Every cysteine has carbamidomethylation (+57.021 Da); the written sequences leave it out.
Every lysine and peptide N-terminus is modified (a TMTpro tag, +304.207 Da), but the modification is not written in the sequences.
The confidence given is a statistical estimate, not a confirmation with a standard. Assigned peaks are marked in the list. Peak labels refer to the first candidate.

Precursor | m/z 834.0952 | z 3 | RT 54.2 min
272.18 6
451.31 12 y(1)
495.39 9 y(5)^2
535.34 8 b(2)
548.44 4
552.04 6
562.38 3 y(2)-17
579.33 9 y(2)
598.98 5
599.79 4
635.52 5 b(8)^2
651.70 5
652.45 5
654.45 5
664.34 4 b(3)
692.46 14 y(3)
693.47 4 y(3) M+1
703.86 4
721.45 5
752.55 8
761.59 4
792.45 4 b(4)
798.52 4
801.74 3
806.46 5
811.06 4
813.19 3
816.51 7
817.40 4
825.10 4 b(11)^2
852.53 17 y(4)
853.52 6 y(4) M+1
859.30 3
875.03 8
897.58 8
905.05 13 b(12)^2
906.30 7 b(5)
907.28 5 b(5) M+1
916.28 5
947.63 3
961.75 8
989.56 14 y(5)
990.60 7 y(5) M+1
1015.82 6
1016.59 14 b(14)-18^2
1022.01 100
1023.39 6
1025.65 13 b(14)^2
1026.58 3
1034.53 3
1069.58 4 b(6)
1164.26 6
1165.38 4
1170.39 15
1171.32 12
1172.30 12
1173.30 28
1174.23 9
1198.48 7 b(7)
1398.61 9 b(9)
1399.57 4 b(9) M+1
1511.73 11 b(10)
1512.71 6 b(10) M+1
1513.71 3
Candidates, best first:
#1 ETEQNYEAEIHCLQK, very high
Precursor error: +3.1 ppm; Bonds covered: 13 of 14; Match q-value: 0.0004; Observed mass: 2499.264 Da

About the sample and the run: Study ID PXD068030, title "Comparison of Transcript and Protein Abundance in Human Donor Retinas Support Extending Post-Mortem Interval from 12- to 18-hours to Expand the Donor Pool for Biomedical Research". Species sampled: Homo sapiens. The sample: material: retina (macular punch inferior to fovea); mixed in multiplex: post-mortem interval 12 h and 18 h, 7 donors; fraction: high pH fraction 20% acetonitrile. Enzyme used for proteolysis: trypsin. Setup: Orbitrap Eclipse, CID. Fragment tolerance: 0.5 m/z.